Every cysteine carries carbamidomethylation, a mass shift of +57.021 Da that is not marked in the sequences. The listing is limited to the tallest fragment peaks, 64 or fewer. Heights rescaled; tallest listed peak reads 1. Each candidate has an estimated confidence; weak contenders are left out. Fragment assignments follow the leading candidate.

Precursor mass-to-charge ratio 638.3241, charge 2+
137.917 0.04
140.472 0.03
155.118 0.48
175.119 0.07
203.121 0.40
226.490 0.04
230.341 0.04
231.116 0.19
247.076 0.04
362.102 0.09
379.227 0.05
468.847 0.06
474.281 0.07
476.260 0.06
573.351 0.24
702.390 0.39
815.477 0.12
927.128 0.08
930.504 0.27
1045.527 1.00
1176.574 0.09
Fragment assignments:
y1: 175.119
a2: 203.121
b2: 231.116
MD internal: 247.076
MDD internal: 362.102
y3: 474.281
y4: 573.351
y5: 702.390
y6: 815.477
y7: 930.504
y8: 1045.527
y9: 1176.574
Match: VMDDIEVWLR
Probability correct: 99%
Mods: none; Chemical formula: C57H90N14O17S; Calculated mass: 1274.6329 Da; Precursor error: +0.6 ppm; Explained intensity: 77%; Bond coverage: 8 of 9; Protein: TOM1-like protein 2 (TOM1L2, Q6ZVM7); Protein positions: 434-443; Observed mass: 1274.634 Da

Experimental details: This one is from Homo sapiens. These are HCD spectra.